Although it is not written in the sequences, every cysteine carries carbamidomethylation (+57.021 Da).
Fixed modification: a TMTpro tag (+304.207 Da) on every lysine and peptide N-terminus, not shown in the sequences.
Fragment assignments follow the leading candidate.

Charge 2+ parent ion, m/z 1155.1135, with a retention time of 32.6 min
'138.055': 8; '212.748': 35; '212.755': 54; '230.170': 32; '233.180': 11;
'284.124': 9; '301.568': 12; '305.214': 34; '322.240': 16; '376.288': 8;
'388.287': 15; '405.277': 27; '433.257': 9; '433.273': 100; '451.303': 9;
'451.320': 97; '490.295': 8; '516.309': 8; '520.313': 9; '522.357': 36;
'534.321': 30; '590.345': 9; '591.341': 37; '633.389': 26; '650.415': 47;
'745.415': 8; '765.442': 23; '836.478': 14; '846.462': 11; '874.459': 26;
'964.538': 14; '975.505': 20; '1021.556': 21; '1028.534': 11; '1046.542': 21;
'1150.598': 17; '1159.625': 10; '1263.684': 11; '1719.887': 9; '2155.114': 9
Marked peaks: [(451.320, "y1"), (522.357, "y2"), (650.415, "y3"), (765.442, "y4"), (836.478, "y5"), (964.538, "y7"), (1021.556, "y8"), (1150.598, "y9"), (1263.684, "y10"), (433.273, "b1"), (534.321, "b2"), (591.341, "b3"), (745.415, "b5"), (874.459, "b6"), (975.505, "b7"), (1046.542, "b8"), (1159.625, "b9"), (633.389, "y3-NH3"), (516.309, "b2-H2O"), (1028.534, "b8-H2O"), (405.277, "a1"), (846.462, "a6"), (284.124, "internal PGE"), (305.214, "whole tag")]
Proposed peptides:
* QTGPGETALEGGAADQAK: almost certain, 99%
Cleavages seen: 15 of 17
Protein match: RCG62287 (Cys1, A6HAY0)
Precursor neutral mass: 2308.212 Da

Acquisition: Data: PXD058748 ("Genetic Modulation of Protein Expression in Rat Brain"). The biological material was derived from Rattus norvegicus. Sample details: material: whole brain. Digest: trypsin. Mass spectrometer: Orbitrap Fusion. Fragmentation method: HCD.